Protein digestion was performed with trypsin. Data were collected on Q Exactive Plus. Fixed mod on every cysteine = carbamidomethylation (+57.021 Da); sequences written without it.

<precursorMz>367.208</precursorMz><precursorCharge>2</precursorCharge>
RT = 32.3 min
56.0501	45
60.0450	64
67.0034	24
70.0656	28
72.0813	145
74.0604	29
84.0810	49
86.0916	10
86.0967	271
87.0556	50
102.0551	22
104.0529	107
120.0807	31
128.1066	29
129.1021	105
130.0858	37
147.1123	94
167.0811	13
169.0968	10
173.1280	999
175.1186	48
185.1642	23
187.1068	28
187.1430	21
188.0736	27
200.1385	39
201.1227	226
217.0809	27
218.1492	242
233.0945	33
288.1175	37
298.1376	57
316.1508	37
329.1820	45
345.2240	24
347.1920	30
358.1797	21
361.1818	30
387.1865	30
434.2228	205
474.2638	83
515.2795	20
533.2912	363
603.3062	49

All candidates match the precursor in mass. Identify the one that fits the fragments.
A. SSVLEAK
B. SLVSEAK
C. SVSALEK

Answer: B
Ion matches (b and y): 3 for A, 6 for B and 2 for C.

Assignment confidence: near certain
Ion assignments: 60.0450 = a1, 72.0813 = Imm-V, 84.0810 = Imm-K-NH3, 86.0967 = Imm-L/I, 102.0551 = Imm-E, 129.1021 = y1-H2O, 130.0858 = y1-NH3, 147.1123 = y1, 169.0968 = VS-H2O internal, 173.1280 = a2, 187.1068 = VS internal, 200.1385 = y2-H2O, 201.1227 = b2, 217.0809 = SE internal, 218.1492 = y2, 288.1175 = SEA internal, 298.1376 = VSE-H2O internal, 316.1508 = VSE internal, 329.1820 = y3-H2O, 347.1920 = y3, 387.1865 = VSEA internal, 434.2228 = y4, 515.2795 = y5-H2O, 533.2912 = y5